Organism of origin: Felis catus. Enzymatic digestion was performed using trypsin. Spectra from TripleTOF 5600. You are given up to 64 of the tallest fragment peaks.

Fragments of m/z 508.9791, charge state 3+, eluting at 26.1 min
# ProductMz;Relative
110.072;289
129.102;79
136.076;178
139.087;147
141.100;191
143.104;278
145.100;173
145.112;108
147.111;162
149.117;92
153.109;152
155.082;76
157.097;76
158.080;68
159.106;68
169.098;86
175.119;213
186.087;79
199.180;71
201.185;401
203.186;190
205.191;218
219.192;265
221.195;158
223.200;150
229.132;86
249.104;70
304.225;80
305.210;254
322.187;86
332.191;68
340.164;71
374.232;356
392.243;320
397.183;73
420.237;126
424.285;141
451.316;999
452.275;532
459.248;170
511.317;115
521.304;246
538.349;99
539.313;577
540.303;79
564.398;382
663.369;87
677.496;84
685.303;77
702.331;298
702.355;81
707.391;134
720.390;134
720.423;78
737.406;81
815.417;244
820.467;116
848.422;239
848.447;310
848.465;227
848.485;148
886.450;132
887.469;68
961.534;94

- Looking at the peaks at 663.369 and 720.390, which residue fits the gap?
  The peaks are 57.021 apart, matching glycine (G) with residue mass 57.021.

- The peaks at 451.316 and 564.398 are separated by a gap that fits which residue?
  The gap is 113.082, which matches leucine or isoleucine (L/I), residue mass 113.084.

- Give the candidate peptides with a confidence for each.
  [iTRAQ8plex]-FGPGGQLIK[iTRAQ8plex]
Conf.: 99%

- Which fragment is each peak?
  y1 451.32; y2 564.40; y3 677.50; b1 452.28; b4 663.37; b5 720.39; b6 848.47; b7 961.53; a1 424.29; tag ion 305.21